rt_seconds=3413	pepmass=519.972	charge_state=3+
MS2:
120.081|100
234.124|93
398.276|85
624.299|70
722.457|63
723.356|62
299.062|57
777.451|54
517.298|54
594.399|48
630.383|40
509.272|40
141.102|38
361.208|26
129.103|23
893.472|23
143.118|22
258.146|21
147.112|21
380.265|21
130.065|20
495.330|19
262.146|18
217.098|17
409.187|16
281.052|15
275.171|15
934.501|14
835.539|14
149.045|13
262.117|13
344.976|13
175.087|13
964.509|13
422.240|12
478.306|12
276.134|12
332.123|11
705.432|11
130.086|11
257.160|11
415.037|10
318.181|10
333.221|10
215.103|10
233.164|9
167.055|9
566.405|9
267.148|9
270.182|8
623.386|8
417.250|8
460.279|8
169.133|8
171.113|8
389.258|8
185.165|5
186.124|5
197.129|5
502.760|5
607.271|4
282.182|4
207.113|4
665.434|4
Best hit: K(+57.02)LVPVAGLVDSFQK
ID confidence: 0.60
Lower-ranked matches: (+57.02)-KLVPVAGLVDSFQK, probability 0.30
Protein match: ATP synthase subunit d, mitochondrial (ATPsynD, Q24251)
Location: 59-72
Taxon: Drosophila melanogaster
Fragment assignments, taking the likeliest candidate: [(120.081, "immonium F"), (129.103, "y1-H2O"), (130.086, "y1-NH3"), (141.102, "b2-H2O^2+"), (143.118, "int. VA-CO"), (147.112, "y1"), (169.133, "int. VP-CO"), (171.113, "int. VA"), (197.129, "int. VP"), (215.103, "int. VD"), (257.160, "y2-H2O"), (258.146, "y2-NH3"), (270.182, "int. GLV"), (275.171, "y2"), (276.134, "int. FQ"), (282.182, "b2-NH3"), (333.221, "b6^2+"), (380.265, "b3-H2O"), (398.276, "b3"), (422.240, "y3"), (478.306, "b4-NH3"), (495.330, "b4"), (509.272, "y4"), (566.405, "a5"), (594.399, "b5"), (607.271, "y5-NH3"), (624.299, "y5"), (665.434, "b6"), (705.432, "b7-NH3"), (722.457, "b7"), (835.539, "b8"), (893.472, "y8"), (964.509, "y9")]

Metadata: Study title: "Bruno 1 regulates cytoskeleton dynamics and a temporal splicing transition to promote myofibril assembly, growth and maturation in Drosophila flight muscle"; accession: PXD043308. Derived from Drosophila melanogaster. Conditions of this sample: material: flight muscle. enzyme=trypsin. Instrument: Q Exactive HF; fragmentation: HCD.